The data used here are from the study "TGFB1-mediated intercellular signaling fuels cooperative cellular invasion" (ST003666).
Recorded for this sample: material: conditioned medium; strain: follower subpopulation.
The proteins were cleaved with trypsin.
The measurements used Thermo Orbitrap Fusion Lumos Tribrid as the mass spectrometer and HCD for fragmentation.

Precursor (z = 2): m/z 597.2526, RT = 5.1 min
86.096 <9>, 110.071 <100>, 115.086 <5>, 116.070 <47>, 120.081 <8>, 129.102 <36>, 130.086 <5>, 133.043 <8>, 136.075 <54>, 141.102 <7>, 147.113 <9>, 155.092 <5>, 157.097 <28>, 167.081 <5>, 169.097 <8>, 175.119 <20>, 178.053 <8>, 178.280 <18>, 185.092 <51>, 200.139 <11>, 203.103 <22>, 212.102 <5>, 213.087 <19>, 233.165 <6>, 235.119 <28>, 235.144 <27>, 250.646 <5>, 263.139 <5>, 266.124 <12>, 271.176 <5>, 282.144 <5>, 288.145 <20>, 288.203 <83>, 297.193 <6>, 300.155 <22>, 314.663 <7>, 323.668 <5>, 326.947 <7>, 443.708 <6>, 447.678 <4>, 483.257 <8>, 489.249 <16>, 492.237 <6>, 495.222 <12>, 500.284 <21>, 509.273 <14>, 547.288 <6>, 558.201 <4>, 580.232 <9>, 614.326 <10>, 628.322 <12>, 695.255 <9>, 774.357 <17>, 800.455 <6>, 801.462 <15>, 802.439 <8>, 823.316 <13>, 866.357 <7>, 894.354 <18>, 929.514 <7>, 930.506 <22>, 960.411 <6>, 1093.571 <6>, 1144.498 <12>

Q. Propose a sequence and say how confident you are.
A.
#1 HQGPC[Carbamidomethyl]DQAPSP [confident]

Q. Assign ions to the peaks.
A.
imm. H: 110.07
y1: 116.07
imm. C(cam): 133.04
y2-H2O: 185.09
y2: 203.10
b2: 266.12
y3-H2O: 282.14
y3: 300.16
b8^2+: 447.68
b5: 580.23
b6: 695.26
b7: 823.32
a8: 866.36
b8: 894.35